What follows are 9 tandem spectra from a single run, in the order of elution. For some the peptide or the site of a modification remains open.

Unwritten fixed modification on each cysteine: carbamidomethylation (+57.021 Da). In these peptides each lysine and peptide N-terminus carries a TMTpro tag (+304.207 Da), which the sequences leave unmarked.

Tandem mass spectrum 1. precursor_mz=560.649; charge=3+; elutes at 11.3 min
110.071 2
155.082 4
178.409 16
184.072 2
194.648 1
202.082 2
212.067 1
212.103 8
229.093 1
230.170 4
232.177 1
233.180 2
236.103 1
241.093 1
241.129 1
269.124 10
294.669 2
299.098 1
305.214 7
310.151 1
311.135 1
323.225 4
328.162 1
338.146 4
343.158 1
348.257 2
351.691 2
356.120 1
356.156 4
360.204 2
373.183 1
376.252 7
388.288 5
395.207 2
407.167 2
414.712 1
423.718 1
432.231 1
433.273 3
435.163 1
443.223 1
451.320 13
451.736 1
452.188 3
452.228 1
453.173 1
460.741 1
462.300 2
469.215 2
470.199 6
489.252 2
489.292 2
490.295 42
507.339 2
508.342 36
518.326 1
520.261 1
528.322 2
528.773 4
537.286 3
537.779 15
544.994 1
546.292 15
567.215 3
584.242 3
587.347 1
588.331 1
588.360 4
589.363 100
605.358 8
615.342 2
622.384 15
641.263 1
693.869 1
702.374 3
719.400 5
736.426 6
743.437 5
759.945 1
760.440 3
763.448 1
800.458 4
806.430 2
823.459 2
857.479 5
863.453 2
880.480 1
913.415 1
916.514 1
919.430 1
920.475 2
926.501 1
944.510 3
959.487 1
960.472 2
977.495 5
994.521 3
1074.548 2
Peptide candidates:
1. AGGVPGGGSNNGK (prob. 99%)
Theoretical neutral mass: 1678.9248 Da
Explained intensity: 75%
From protein: PDZ and LIM domain protein 7 (PDLIM7, Q9NR12)
Peak annotations:
- 451.320: y1
- 508.342: y2
- 622.384: y3
- 736.426: y4
- 823.459: y5
- 880.480: y6
- 994.521: y8
- 546.292: y9++
- 376.252: b1
- 433.273: b2
- 490.295: b3
- 589.363: b4
- 743.437: b6
- 800.458: b7
- 857.479: b8
- 944.510: b9
- 605.358: y3-NH3
- 719.400: y4-NH3
- 360.204: y4-NH3++
- 806.430: y5-NH3
- 863.453: y6-NH3
- 432.231: y6-NH3++
- 920.475: y7-NH3
- 460.741: y7-NH3++
- 977.495: y8-NH3
- 489.252: y8-NH3++
- 1074.548: y9-NH3
- 537.286: y9-H2O++
- 537.779: y9-NH3++
- 926.501: b9-H2O
- 348.257: a1
- 462.300: a3
- 916.514: a9
- 155.082: internal PG
- 184.072: internal SN-H2O
- 202.082: internal SN
- 212.103: internal PGG
- 229.093: internal NN
- 269.124: internal PGGG
- 356.156: internal PGGGS
- 470.199: internal PGGGSN
- 305.214: tag ion

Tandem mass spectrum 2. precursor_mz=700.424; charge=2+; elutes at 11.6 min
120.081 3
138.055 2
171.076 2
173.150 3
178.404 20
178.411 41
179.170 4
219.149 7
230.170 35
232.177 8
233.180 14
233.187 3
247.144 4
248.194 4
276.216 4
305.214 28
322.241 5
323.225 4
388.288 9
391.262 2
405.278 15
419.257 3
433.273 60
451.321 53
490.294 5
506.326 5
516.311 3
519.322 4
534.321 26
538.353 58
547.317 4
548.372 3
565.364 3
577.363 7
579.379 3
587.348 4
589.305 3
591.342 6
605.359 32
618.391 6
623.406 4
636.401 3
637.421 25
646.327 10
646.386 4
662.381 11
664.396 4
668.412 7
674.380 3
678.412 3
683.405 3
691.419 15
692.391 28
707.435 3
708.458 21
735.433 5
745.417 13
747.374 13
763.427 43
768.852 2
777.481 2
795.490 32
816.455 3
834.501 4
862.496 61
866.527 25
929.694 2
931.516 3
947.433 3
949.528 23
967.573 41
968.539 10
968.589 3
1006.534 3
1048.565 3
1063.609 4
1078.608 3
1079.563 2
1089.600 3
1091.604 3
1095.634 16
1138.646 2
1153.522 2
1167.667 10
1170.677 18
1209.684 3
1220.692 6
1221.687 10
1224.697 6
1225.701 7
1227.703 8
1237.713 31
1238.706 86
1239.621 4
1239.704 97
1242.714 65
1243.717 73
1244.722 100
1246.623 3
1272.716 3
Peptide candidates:
1. QTASAVSK (prob. 99%)
Theoretical neutral mass: 1398.8328 Da
Explained intensity: 42%
From protein: Arf-GAP domain and FG repeat-containing protein 1 (AGFG1, P52594)
Peak annotations:
- 451.321: y1
- 538.353: y2
- 637.421: y3
- 708.458: y4
- 795.490: y5
- 866.527: y6
- 967.573: y7
- 433.273: b1
- 534.321: b2
- 605.359: b3
- 692.391: b4
- 763.427: b5
- 862.496: b6
- 949.528: b7
- 777.481: y5-H2O
- 516.311: b2-H2O
- 587.348: b3-H2O
- 674.380: b4-H2O
- 745.417: b5-H2O
- 931.516: b7-H2O
- 405.278: a1
- 506.326: a2
- 577.363: a3
- 664.396: a4
- 735.433: a5
- 834.501: a6
- 691.419: p-H2O++
- 305.214: tag ion

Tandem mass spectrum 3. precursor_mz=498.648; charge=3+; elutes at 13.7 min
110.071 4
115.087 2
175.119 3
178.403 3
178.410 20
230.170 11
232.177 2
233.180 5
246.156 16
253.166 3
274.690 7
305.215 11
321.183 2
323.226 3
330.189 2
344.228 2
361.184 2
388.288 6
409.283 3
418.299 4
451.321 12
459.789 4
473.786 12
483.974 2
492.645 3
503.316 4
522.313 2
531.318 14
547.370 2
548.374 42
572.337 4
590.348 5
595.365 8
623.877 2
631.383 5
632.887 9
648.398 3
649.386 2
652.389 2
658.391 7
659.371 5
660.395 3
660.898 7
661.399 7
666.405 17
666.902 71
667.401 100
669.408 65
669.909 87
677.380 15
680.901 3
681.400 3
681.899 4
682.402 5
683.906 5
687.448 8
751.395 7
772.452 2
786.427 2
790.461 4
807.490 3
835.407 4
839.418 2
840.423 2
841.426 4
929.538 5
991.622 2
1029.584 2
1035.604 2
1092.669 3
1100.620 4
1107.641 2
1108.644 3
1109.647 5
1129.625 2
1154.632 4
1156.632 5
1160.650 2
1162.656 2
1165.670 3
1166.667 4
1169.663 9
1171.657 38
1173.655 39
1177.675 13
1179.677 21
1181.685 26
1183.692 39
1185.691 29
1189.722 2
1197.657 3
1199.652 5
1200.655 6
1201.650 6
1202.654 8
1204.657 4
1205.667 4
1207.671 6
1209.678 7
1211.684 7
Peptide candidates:
1. PTSSIRPK (prob. 90%)
Theoretical neutral mass: 1492.9223 Da
Explained intensity: 15%
From protein: Specifically androgen-regulated gene protein (SARG, Q9BW04)
Peak annotations:
- 451.321: y1
- 548.374: y2
- 274.690: y2++
- 409.283: y4++
- 991.622: y6
- 1092.669: y7
- 503.316: b2
- 590.348: b3
- 677.380: b4
- 790.461: b5
- 473.786: b6++
- 522.313: b7++
- 687.448: y3-NH3
- 344.228: y3-NH3++
- 572.337: b3-H2O
- 659.371: b4-H2O
- 772.452: b5-H2O
- 929.538: b6-NH3
- 649.386: a4
- 492.645: p-H2O+++
- 305.215: tag ion

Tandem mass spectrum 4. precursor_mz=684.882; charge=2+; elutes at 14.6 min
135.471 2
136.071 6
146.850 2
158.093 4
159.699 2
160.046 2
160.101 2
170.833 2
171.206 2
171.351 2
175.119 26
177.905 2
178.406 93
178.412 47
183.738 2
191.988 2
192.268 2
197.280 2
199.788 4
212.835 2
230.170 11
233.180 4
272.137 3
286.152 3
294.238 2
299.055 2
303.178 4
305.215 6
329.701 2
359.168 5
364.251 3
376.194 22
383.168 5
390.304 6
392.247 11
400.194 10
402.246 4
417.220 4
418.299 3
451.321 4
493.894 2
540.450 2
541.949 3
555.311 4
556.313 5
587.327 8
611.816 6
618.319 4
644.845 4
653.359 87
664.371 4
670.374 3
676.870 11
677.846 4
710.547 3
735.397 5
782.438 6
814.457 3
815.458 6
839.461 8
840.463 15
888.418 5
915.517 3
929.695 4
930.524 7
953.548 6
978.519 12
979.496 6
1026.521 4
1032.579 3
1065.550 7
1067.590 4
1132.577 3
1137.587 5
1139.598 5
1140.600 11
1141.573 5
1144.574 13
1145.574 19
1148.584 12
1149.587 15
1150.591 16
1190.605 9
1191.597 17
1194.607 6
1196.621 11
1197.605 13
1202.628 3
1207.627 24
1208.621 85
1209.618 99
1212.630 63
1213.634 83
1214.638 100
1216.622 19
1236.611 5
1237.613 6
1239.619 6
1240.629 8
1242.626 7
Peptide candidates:
1. SYQVGINQR (prob. 85%)
2. other (prob. 15%)
Theoretical neutral mass: 1367.7482 Da
Explained intensity: 8%
From protein: CTTNBP2 N-terminal-like protein (CTTNBP2NL, Q9P2B4)
Peak annotations:
- 175.119: y1
- 303.178: y2
- 417.220: y3
- 587.327: y5
- 814.457: y7
- 392.247: b1
- 555.311: b2
- 782.438: b4
- 839.461: b5
- 158.093: y1-NH3
- 286.152: y2-NH3
- 400.194: y3-NH3
- 364.251: a1
- 305.215: tag ion

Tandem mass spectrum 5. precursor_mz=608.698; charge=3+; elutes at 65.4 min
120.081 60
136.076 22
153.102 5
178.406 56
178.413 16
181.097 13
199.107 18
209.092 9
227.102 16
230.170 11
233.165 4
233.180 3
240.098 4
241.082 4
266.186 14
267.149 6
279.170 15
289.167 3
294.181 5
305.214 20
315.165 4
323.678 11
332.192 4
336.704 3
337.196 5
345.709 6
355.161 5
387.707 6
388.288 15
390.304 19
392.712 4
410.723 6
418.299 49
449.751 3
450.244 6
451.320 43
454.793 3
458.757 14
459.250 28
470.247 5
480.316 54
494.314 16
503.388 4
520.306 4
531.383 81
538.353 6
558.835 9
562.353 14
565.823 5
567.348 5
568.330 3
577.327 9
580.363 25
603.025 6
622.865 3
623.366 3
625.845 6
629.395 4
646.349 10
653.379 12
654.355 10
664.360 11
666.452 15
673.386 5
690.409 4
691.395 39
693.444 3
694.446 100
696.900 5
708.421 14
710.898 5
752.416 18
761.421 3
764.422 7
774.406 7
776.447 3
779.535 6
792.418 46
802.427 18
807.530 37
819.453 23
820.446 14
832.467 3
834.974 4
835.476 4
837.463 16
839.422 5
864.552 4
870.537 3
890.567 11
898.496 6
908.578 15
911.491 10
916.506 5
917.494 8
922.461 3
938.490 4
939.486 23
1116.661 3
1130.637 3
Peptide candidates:
1. ILYLTPE(-18.01)QEK (prob. 60%)
2. other (prob. 40%)
Peak annotations:
- 451.320: y1
- 580.363: y2
- 708.421: y3
- 819.453: y4
- 916.506: y5
- 458.757: y5++
- 1130.637: y7
- 565.823: y7++
- 418.299: b1
- 531.383: b2
- 694.446: b3
- 807.530: b4
- 908.578: b5
- 1116.661: b7
- 562.353: y2-H2O
- 690.409: y3-H2O
- 691.395: y3-NH3
- 345.709: y3-H2O++
- 802.427: y4-NH3
- 898.496: y5-H2O
- 449.751: y5-H2O++
- 450.244: y5-NH3++
- 890.567: b5-H2O
- 390.304: a1
- 503.388: a2
- 666.452: a3
- 779.535: a4
- 603.025: p-NH3+++
- 181.097: internal PE(-18.01)-CO
- 199.107: internal TP
- 209.092: internal PE(-18.01)
- 240.098: internal E(-18.01)Q
- 136.076: imm Y
- 305.214: tag ion

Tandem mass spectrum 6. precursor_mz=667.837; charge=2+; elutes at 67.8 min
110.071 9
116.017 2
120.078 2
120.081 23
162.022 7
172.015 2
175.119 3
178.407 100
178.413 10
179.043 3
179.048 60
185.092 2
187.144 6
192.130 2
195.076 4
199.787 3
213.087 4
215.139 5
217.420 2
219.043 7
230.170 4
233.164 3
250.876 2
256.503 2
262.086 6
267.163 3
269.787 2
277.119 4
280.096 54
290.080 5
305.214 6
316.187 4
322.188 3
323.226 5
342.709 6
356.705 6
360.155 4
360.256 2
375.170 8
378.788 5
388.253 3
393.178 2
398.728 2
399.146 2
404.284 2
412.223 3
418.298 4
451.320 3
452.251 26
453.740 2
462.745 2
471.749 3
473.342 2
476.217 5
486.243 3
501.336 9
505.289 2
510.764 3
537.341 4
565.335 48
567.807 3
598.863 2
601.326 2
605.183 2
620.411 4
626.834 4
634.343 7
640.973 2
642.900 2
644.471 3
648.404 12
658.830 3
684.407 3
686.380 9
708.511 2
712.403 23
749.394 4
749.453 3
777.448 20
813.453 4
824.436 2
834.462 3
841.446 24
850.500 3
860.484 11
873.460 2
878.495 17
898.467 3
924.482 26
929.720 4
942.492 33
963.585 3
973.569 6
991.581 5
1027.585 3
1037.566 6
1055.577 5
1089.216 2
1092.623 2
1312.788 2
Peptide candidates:
1. M(+15.99)LFETLTC (prob. 99%)
Theoretical neutral mass: 1333.6583 Da
Explained intensity: 57%
From protein: NACHT, LRR and PYD domains-containing protein 2 (NLRP2, Q9NX02)
Peak annotations:
- 179.048: y1
- 280.096: y2
- 393.178: y3
- 452.251: b1
- 565.335: b2
- 712.403: b3
- 841.446: b4
- 942.492: b5
- 1055.577: b6
- 262.086: y2-H2O
- 375.170: y3-H2O
- 476.217: y4-H2O
- 501.336: b2-CH4SO
- 648.404: b3-CH4SO
- 777.448: b4-CH4SO
- 878.495: b5-CH4SO
- 924.482: b5-H2O
- 991.581: b6-CH4SO
- 1037.566: b6-H2O
- 1092.623: b7-CH4SO
- 537.341: a2
- 684.407: a3
- 813.453: a4
- 1027.585: a6
- 658.830: p-H2O++
- 187.144: internal TL-CO
- 215.139: internal TL
- 277.119: internal FE
- 316.187: internal TLT
- 120.081: imm F
- 305.214: tag ion

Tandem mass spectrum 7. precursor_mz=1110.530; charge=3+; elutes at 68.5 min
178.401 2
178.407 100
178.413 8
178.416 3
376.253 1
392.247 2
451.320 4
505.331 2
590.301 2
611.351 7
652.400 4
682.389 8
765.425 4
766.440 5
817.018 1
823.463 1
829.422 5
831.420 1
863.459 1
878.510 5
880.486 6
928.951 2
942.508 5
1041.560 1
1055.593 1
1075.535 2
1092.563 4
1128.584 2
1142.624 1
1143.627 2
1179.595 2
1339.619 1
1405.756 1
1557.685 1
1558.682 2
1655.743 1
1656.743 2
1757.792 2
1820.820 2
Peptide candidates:
1. SLFNGGPDSCGCVTSGGTESILM(+15.99)ACK (prob. 99%)
Theoretical neutral mass: 3328.5693 Da
Explained intensity: 36%
From protein: Sphingosine-1-phosphate lyase 1 (SGPL1, O95470)
Peak annotations:
- 451.320: y1
- 611.351: y2
- 682.389: y3
- 829.422: y4
- 942.508: y5
- 1055.593: y6
- 1142.624: y7
- 392.247: b1
- 505.331: b2
- 652.400: b3
- 766.440: b4
- 823.463: b5
- 880.486: b6
- 1092.563: b8
- 1179.595: b9
- 1339.619: b10
- 1655.743: b13
- 765.425: y4-CH4SO
- 878.510: y5-CH4SO
- 863.459: b6-NH3
- 1075.535: b8-NH3
- 1656.743: b13 isotope

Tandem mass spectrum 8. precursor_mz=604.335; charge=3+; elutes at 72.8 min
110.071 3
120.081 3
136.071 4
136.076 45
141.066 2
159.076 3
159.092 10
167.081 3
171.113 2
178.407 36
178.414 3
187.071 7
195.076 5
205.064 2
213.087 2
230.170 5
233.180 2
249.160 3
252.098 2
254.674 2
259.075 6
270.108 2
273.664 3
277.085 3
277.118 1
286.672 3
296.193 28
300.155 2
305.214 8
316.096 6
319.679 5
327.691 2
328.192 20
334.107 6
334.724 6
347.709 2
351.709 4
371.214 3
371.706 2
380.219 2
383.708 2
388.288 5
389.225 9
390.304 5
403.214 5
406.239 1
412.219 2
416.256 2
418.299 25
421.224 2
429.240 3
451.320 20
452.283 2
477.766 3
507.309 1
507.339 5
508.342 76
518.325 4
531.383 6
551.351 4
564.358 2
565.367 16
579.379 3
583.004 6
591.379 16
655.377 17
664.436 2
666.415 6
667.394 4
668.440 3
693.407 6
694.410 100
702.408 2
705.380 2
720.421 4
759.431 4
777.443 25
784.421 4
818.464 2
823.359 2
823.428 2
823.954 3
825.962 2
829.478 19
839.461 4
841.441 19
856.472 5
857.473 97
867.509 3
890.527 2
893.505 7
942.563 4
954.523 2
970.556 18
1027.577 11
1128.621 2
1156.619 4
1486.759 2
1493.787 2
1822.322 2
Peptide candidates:
1. LFEYIGEM(+15.99)GK (prob. 99%)
Theoretical neutral mass: 1809.9832 Da
Explained intensity: 77%
From protein: Splicing factor 3B subunit 1 (SF3B1, O75533)
Peak annotations:
- 451.320: y1
- 508.342: y2
- 254.674: y2++
- 655.377: y3
- 328.192: y3++
- 784.421: y4
- 841.441: y5
- 421.224: y5++
- 954.523: y6
- 477.766: y6++
- 418.299: b1
- 565.367: b2
- 694.410: b3
- 857.473: b4
- 970.556: b5
- 1027.577: b6
- 1156.619: b7
- 591.379: y3-CH4SO
- 296.193: y3-CH4SO++
- 319.679: y3-NH3++
- 720.421: y4-CH4SO
- 383.708: y4-H2O++
- 777.443: y5-CH4SO
- 823.428: y5-H2O
- 389.225: y5-CH4SO++
- 412.219: y5-H2O++
- 890.527: y6-CH4SO
- 839.461: b4-H2O
- 390.304: a1
- 666.415: a3
- 829.478: a4
- 942.563: a5
- 1128.621: a7
- 583.004: p-CH4SO+++
- 159.076: internal GE-CO
- 171.113: internal IG
- 187.071: internal GE
- 205.064: internal M(+15.99)G
- 259.075: internal EM(+15.99)-H2O
- 277.085: internal EM(+15.99)
- 277.118: internal FE
- 300.155: internal IGE
- 316.096: internal GEM(+15.99)-H2O
- 334.107: internal GEM(+15.99)
- 120.081: imm F
- 136.076: imm Y
- 305.214: tag ion

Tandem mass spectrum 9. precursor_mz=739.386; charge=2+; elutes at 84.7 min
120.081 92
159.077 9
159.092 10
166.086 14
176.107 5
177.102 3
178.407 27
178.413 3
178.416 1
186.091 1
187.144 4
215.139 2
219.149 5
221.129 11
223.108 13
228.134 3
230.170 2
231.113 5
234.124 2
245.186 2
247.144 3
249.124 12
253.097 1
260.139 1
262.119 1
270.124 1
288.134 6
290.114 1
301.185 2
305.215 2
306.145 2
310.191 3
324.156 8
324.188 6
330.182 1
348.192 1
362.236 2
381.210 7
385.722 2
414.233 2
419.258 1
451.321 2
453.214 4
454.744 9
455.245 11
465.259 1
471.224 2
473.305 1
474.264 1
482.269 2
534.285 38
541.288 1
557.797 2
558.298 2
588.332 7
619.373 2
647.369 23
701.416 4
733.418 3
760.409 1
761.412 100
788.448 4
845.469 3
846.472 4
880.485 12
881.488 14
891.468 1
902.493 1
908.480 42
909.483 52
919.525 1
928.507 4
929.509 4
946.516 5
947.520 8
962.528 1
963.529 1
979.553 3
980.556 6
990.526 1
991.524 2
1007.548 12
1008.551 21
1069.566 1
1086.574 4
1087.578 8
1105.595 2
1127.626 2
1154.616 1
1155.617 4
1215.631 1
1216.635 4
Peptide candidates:
1. GGDINFVFTGF (prob. 99%)
Theoretical neutral mass: 1476.7574 Da
Explained intensity: 59%
Peak annotations:
- 166.086: y1
- 223.108: y2
- 324.156: y3
- 471.224: y4
- 362.236: b1
- 419.258: b2
- 534.285: b3
- 647.369: b4
- 761.412: b5
- 908.480: b6
- 1007.548: b7
- 1154.616: b8
- 306.145: y3-H2O
- 453.214: y4-H2O
- 990.526: b7-NH3
- 619.373: a4
- 733.418: a5
- 880.485: a6
- 979.553: a7
- 159.077: internal TG
- 219.149: internal FV-CO
- 221.129: internal FT-CO
- 228.134: internal IN
- 231.113: internal FT-H2O
- 234.124: internal NF-CO
- 247.144: internal FV
- 249.124: internal FT
- 262.119: internal NF
- 330.182: internal VFT-H2O
- 348.192: internal VFT
- 120.081: imm F
- 305.215: tag ion

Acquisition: Organism of origin: Homo sapiens. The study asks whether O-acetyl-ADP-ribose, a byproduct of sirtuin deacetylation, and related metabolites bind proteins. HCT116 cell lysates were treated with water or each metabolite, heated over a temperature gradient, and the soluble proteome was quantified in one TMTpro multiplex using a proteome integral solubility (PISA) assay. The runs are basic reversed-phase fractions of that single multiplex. Digest: trypsin. Instrument used: Orbitrap Fusion Lumos. Fragmentation used: HCD.